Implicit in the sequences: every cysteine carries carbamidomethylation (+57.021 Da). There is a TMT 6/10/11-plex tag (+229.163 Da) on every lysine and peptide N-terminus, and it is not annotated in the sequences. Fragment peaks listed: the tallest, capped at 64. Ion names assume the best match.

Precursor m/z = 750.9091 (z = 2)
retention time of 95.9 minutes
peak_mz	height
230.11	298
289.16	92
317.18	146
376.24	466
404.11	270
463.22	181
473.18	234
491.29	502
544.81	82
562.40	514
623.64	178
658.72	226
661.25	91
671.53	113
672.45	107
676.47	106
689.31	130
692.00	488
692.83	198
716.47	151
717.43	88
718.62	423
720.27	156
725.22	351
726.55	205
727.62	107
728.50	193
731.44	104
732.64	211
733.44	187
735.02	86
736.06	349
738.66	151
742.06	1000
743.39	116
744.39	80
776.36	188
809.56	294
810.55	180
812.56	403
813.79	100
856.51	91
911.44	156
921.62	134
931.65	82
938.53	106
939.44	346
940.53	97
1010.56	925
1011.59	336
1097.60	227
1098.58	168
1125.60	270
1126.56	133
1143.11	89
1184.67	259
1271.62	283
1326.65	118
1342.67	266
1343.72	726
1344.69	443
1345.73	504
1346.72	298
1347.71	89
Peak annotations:
m/z 562.40: y2 +WK
m/z 812.56: y4 +SY
m/z 1010.56: y6 +PT
m/z 1097.60: y7 +S
m/z 1184.67: y8 +S
m/z 317.18: b1 +S
m/z 404.11: b2 +S
m/z 491.29: b3 +S
m/z 689.31: b5 +PT
m/z 776.36: b6 +S
m/z 939.44: b7 +Y
m/z 1125.60: b8 +W
m/z 473.18: b3-H2O
m/z 289.16: a1
m/z 463.22: a3
m/z 911.44: a7
m/z 376.24: y1 or a2
m/z 742.06: prec-H2O++
m/z 940.53: b7 isotope
m/z 1011.59: y6 isotope
m/z 1098.58: y7 isotope
m/z 1126.56: b8 isotope
Proposed peptide: SSSPTSYWK (prob. 0.99)
Modifications: only the fixed ones | Mass error: +0.7 ppm | Explained intensity: 45% | Bond coverage: 7 of 8 | Protein's organism: Homo sapiens | Residues the ladder does not order: P4-T5

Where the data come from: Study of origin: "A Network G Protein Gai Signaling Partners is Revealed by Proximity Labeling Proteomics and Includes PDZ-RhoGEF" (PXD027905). The sample comes from Homo sapiens. Cleaved with trypsin. The instrument in this experiment was Orbitrap Fusion; ions were fragmented by CID. Expect fragment mass errors of up to 0.5 m/z.